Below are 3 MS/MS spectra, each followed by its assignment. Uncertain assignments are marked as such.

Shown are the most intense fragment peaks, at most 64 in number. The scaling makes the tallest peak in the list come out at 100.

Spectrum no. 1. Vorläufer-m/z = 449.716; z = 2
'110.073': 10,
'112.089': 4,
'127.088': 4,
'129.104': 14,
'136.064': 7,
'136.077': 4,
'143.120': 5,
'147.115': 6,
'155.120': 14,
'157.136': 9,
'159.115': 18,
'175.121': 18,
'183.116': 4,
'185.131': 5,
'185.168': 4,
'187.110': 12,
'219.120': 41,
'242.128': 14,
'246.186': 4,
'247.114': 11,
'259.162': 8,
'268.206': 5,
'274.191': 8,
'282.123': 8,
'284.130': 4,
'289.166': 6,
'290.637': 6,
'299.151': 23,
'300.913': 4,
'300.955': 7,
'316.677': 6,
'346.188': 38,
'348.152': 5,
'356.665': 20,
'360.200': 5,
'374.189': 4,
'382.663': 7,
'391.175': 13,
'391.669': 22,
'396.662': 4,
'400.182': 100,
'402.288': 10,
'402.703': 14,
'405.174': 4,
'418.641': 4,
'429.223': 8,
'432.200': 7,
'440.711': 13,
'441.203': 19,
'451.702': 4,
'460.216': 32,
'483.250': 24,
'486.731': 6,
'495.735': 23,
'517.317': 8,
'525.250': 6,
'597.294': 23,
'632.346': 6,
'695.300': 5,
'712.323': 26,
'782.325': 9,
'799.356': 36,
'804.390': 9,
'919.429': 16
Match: VM[Oxidation]NEYAR
Chance of being right: 80%
Not ruled out: none in contention
Ions assigned:
- Imm-Y, 136.077
- y1, 175.121
- a2, 219.120
- b2, 247.114
- y6-18^2, 391.175
- precursor-18^2, 440.711
- precursor-17^2, 441.203
- y6-17, 782.325
- y6, 799.356

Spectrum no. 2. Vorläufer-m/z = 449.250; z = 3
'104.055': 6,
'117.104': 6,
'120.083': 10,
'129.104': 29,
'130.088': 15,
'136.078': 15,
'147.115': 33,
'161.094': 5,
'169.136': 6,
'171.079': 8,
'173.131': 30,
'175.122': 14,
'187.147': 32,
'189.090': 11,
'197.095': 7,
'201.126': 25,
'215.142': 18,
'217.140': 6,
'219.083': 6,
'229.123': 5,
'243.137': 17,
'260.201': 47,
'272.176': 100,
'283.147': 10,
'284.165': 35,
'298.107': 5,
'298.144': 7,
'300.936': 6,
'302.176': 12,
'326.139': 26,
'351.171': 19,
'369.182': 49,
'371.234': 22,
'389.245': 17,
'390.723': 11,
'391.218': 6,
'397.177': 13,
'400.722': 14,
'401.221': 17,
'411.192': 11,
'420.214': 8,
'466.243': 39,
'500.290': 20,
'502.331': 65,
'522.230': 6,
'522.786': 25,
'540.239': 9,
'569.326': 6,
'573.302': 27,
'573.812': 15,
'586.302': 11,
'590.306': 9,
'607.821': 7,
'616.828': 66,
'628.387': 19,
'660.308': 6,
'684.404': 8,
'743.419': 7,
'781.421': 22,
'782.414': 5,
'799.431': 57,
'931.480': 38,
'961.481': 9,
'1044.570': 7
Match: ISTLMGDKVEPR
Chance of being right: 99%
Not ruled out: none in contention
Ions assigned:
- Imm-M, 104.055
- int ST-28, 161.094
- int ST-18, 171.079
- a2, 173.131
- y1, 175.122
- int TL-28, 187.147
- int ST, 189.090
- b2, 201.126
- int TL, 215.142
- int VE, 229.123
- y2, 272.176
- b3-18, 284.165
- b3, 302.176
- y7^2, 400.722
- y3, 401.221
- y8^2, 466.243
- y4, 500.290
- y9^2, 522.786
- y11-18^2, 607.821
- y11^2, 616.828
- y5, 628.387
- y6, 743.419
- y8, 931.480
- y9, 1044.570

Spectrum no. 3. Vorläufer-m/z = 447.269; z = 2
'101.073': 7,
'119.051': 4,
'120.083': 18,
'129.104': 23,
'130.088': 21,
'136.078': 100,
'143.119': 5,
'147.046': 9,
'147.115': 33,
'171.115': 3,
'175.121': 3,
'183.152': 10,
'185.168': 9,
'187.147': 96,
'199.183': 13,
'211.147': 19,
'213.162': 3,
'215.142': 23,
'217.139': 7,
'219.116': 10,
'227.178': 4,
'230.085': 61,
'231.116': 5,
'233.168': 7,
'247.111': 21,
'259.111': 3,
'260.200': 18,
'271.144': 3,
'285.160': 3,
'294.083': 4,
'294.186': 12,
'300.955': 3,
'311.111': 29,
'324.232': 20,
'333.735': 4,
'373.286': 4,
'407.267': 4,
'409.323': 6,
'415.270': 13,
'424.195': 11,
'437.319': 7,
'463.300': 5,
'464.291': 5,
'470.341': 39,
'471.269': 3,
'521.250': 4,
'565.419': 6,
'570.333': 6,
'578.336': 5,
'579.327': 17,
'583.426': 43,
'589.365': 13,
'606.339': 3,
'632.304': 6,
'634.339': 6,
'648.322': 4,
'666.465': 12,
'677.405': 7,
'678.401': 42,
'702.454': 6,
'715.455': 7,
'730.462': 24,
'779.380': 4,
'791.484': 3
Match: YM[Oxidation]LPLIK
Chance of being right: 99%
Not ruled out: none in contention
Ions assigned:
- y1-18, 129.104
- y1-17, 130.088
- Imm-Y, 136.078
- y1, 147.115
- b2-64, 247.111
- y2, 260.200
- b2, 311.111
- int LPL, 324.232
- y3, 373.286
- precursor-64^2, 415.270
- b3, 424.195
- int LPLI, 437.319
- y4, 470.341
- int M[Oxidation]LPL, 471.269
- b4, 521.250
- b5-64, 570.333
- y5, 583.426
- a5, 606.339
- b5, 634.339
- y6-64, 666.465
- y6, 730.462

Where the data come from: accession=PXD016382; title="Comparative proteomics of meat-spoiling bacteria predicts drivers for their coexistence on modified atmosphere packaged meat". Digestion enzyme: trypsin. Acquisition: HCD on Q Exactive HF-X.